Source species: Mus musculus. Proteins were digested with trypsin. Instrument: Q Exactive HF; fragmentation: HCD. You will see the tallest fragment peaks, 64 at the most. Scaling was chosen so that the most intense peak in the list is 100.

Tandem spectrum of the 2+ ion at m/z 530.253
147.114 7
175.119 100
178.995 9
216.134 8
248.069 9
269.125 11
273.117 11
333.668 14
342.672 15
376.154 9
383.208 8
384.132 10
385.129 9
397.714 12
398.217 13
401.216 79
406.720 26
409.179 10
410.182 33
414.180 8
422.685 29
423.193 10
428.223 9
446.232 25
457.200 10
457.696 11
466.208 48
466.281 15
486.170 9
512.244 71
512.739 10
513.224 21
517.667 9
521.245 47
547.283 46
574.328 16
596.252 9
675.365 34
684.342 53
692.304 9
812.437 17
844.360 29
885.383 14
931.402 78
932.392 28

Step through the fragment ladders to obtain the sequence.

In neutral form, the 2+ precursor at m/z 530.253 has a mass of 1058.491 Da.

With water plus a proton (19.018) as the starting point, the y ladder from the C-terminus reads:
y1 175.119: +156.101 = R
y ion 446.232: +271.113 = a gap that fits D + R (order open)
y ion 547.283: +101.051 = T
y ion 684.342: +137.059 = H
y ion 844.360: +160.018 = C(+57.02)
y ion 931.402: +87.042 = S
Subtract the last y ion from the whole peptide (MH+): 128.10 = K

b series, N-terminal residue first, counted from a proton (1.007):
b2 216.134: +215.127 = a gap that fits K + S (order open)
b4 513.224: +297.090 = a gap that fits C(+57.02) + H (order open)
b ion 885.383: +372.159 = a gap consistent with W + W
(MH+ - H2O) less the final b ion: 156.11 = R

Partial sequence: KSC(cam)HT[271.113 Da]R.

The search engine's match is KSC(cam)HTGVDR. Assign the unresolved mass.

The gap of 271.113 is GVD, calculated 271.117.
The whole peptide comes to 1058.493 Da, against 1058.491 measured.

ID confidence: secure, 99%
Labelled peaks:
- 175.119: y1 +R
- 446.232: y4 +GVD
- 547.283: y5 +T
- 684.342: y6 +H
- 342.672: y6 2+
- 844.360: y7 +C(cam)
- 422.685: y7 2+
- 931.402: y8 +S
- 466.208: y8 2+
- 216.134: b2 +KS
- 513.224: b4 +C(cam)H
- 885.383: b8
- 273.117: y2-NH3
- 428.223: y4-H2O
- 333.668: y6-H2O 2+
- 414.180: y7-NH3 2+
- 457.200: y8-H2O 2+
- 457.696: y8-NH3 2+
- 596.252: b5-H2O
- 521.245: precursor-H2O 2+
- 248.069: int(SC(cam))
- 385.129: int(SC(cam)H)